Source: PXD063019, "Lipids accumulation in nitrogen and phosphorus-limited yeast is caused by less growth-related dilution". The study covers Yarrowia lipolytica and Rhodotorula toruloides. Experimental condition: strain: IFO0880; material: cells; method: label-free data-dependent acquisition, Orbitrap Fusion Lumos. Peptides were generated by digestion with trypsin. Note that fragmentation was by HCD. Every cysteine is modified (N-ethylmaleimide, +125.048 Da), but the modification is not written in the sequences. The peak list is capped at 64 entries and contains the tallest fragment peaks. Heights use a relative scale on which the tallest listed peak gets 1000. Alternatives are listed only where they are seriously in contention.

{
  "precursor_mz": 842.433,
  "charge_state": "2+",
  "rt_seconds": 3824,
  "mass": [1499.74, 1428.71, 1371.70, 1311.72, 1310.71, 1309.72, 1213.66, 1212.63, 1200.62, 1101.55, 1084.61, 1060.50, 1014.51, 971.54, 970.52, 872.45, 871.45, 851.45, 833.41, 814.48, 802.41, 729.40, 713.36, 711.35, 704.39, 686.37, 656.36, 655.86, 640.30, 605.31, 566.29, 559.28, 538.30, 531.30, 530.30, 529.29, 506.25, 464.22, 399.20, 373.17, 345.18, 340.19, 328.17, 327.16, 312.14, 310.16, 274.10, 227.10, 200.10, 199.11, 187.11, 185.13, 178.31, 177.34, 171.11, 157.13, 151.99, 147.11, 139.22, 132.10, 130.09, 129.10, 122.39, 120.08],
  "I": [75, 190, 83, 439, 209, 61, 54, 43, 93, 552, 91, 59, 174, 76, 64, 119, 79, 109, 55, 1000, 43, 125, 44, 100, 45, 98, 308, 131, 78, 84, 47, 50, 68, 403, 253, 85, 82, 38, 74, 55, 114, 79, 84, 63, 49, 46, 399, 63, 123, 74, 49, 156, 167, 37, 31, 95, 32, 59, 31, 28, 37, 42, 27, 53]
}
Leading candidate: LAAGGNVSYFVVETEK, probability 0.99
Elemental formula: C76H118N18O25; Monoisotopic mass: 1682.8516 Da; Matched intensity: 29%; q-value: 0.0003; Observed mass: 1682.851 Da; Order not fixed by the main ion series: L1-A2, G5-N6, E13-E15
Peak labels:
y9+	1101.55
y13+	1428.71
y8+	1014.51
b2+	185.13
AAG internal	200.10
y7+	851.45
y6-H2O+	686.37
a2+	157.13
y10+	1200.62
y5+	605.31
y12+	1371.70
y4+	506.25
y14+	1499.74
y1+	147.11
b9+	833.41
immonium F	120.08
b7-NH3+	566.29
y6+	704.39
y1-H2O+	129.10
y1-NH3+	130.09
Looks chimeric with: TGDVPELVANPELAEK/2 at m/z 841.43, with b3+ 274.10, b4+ 373.17, y8+ 871.45, y9+ 970.52